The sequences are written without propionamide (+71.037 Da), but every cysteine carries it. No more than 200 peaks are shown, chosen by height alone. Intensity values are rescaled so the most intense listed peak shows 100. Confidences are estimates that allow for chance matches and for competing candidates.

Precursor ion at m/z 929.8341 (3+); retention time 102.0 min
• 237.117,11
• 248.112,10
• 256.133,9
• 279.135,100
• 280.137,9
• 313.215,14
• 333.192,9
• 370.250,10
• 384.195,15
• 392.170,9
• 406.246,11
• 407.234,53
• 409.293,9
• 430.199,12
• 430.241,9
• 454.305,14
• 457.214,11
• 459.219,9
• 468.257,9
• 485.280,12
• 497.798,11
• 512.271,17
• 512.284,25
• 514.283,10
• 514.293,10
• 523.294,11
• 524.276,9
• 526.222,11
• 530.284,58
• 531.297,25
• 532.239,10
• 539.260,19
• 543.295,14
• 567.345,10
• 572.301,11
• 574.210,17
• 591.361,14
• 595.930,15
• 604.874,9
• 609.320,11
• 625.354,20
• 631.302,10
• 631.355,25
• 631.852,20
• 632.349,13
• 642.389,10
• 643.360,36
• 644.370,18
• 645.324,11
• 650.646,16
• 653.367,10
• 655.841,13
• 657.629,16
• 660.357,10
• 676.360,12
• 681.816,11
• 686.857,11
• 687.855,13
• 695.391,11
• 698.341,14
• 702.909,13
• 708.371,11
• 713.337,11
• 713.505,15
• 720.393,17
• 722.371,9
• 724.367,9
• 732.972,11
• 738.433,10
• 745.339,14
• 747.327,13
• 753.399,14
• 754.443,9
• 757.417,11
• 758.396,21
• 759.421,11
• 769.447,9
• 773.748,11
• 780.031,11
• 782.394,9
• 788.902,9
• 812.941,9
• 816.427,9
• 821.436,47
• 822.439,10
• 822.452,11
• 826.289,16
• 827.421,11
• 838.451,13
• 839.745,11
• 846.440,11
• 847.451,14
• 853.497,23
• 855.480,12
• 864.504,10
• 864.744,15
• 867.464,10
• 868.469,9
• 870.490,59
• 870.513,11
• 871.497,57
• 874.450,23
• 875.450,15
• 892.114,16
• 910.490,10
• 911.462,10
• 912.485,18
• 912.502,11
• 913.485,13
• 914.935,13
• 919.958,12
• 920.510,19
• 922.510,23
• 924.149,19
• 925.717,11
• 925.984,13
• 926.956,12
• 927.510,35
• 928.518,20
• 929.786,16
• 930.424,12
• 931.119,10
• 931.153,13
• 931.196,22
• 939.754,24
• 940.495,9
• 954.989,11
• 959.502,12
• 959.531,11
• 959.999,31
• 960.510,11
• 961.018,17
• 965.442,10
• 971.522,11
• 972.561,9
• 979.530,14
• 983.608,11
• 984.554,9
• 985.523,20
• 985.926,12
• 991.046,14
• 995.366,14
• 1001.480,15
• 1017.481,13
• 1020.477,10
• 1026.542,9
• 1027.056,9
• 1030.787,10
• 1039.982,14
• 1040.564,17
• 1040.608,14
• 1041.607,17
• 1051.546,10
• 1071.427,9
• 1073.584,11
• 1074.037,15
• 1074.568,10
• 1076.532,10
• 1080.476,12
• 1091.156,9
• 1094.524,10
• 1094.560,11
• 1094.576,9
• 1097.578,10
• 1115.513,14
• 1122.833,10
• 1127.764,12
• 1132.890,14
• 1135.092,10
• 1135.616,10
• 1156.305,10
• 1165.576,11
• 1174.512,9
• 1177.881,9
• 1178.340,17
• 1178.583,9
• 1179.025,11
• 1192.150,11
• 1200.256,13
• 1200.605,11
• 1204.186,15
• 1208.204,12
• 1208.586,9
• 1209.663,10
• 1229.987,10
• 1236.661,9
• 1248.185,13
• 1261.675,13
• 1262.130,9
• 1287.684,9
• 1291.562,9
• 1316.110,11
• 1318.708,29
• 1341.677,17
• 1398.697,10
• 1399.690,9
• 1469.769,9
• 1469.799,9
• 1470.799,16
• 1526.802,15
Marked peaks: 279.135: y2 +PY | 407.234: y3 +K | 591.361: y5 +AL | 720.393: y6 +E | 821.436: y7 +T | 920.510: y8 +V | 1051.546: y9 +M | 1261.675: y11 +PL | 631.355: y11(2+) | 1318.708: y12 +G | 874.450: y17(2+) | 959.502: y19(2+) +GI | 1236.661: y24(2+) | 530.284: b5 | 643.360: b6 +I | 757.417: b7 +N | 870.490: b8 +I | 927.510: b9 +G | 1040.608: b10 +I | 1469.799: b15 | 1526.802: b16 +G | 512.271: b5-H2O | 625.354: b6-H2O | 910.490: b9-NH3 | 924.149: p-NH3(3+) | 280.137: y2 M+1 | 631.852: y11(2+) M+1 | 632.349: y11(2+) M+2 | 822.439: y7 M+1 | 871.497: b8 M+1 | 928.518: b9 M+1 | 1041.607: b10 M+1
Peptide: TITDVINIGIGGSDLGPLMVTEALKPY
Conf.: confident, 99%
Competing matches: none in contention
PTMs: none
Molecular formula: C125H207N29O40S
Monoisotopic mass: 2786.4776 Da
Precursor mass error: +1.0 ppm
Matched intensity: 29%
Protein: Glucose-6-phosphate isomerase (GPI, P06744)
Protein positions: 148-174

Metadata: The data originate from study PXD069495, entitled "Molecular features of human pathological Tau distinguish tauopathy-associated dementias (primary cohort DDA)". Taxonomy: Homo sapiens. Conditions of this sample: material: cerebral cortex; clinical group: Alzheimer disease; extract: sarkosyl-insoluble fraction. Protease: trypsin. The peptides were measured on timsTOF Pro.